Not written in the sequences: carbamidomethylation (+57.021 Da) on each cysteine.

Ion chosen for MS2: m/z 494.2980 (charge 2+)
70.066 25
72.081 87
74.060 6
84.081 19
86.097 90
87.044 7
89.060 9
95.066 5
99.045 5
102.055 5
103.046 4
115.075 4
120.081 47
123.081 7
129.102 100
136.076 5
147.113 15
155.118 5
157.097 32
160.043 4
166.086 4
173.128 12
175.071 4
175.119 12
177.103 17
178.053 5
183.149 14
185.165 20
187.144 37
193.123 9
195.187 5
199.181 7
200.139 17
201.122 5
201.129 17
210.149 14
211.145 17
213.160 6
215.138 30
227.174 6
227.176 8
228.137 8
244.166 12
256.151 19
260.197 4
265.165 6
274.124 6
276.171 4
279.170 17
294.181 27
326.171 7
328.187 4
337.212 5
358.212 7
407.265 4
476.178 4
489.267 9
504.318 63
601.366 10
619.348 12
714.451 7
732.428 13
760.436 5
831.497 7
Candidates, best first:
- GVVLDPIFK (0.99)
Mods: none | Elemental formula: C48H78N10O12 | Precursor mass error: +1.4 ppm | Matched intensity: 62% | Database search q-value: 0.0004 | Protein: CRM domain-containing protein (LOC112284688, A0A2K1KCT2) | Order taken from the database: G1-V2
Peak annotations:
70.066 imm. P
72.081 imm. V
84.081 imm. K-NH3
86.097 imm. L/I
120.081 imm. F
129.102 a2
147.113 y1
157.097 b2
183.149 PI-CO internal
185.165 VL-CO internal
211.145 PI internal
213.160 VL internal
276.171 y2-H2O
294.181 y2
326.171 LDP internal
328.187 VLD internal
358.212 PIF internal
407.265 y3
504.318 y4
619.348 y5
732.428 y6
831.497 y7

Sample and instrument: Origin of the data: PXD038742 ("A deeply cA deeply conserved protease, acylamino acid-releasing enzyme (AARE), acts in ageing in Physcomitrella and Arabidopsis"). Protease: trypsin. Measurements were performed with Q Exactive as the instrument.